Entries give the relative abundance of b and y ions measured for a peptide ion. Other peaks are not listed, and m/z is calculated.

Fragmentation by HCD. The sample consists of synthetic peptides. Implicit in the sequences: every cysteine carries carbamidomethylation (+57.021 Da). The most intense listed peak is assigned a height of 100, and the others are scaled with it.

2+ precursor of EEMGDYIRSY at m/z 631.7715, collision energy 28
182.081 5 y1
259.092 40 b2
269.113 8 y2
351.184 1 y5^2
390.133 2 b3
425.214 40 y3
502.729 11 y8^2
538.298 35 y4
701.362 53 y5
725.245 1 b6
816.389 28 y6
873.410 100 y7
994.430 2 b8
1004.451 59 y8
1133.493 2 y9

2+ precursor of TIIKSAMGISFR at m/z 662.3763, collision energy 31
175.119 7 y1
215.139 52 b2
322.187 1 y2
328.223 7 b3
409.219 6 y3
456.318 1 b4
498.768 34 y9^2
522.303 3 y4
543.350 6 b5
555.310 28 y10^2
579.325 15 y5
611.852 2 y11^2
614.387 2 b6
710.365 17 y6
781.403 24 y7
868.435 100 y8
996.530 43 y9
1109.614 27 y10

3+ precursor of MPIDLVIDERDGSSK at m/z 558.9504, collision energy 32
147.113 12 y1
229.101 6 b2
234.145 9 y2
321.177 1 y3
325.167 3 y6^2
342.185 16 b3
378.198 15 y4
389.688 84 y7^2
447.202 4 y8^2
457.212 7 b4
493.225 3 y5
503.744 17 y9^2
553.278 30 y10^2
570.296 4 b5
609.820 31 y11^2
649.326 7 y6
667.333 100 y12^2
669.364 4 b6
723.875 60 y13^2
772.402 74 y14^2
778.369 21 y7
893.396 29 y8
897.475 3 b8
1006.480 41 y9
1105.548 18 y10
1218.632 6 y11
1333.659 12 y12
1446.743 1 y13

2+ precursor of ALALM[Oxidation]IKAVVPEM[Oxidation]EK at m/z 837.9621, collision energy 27
147.113 9 y1
185.128 13 b2
256.166 22 b3
276.155 9 y2
369.250 10 b4
423.191 10 y3
516.285 22 b5
552.233 4 y4
629.369 22 b6
649.286 100 y5
653.841 9 y11^2
710.383 27 y12^2
745.901 21 y13^2
748.355 24 y6
757.464 5 b7
847.423 18 y7
918.460 36 y8
927.570 26 b9
1026.638 53 b10
1046.555 36 y9
1159.639 17 y10
1252.733 5 b12
1306.675 7 y11

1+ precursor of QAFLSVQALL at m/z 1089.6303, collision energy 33
132.102 2 y1
200.103 49 b2
245.186 5 y2
347.171 100 b3
444.282 4 y4
460.255 22 b4
547.287 16 b5
646.356 11 b6
774.414 8 b7
845.452 11 b8
958.536 2 b9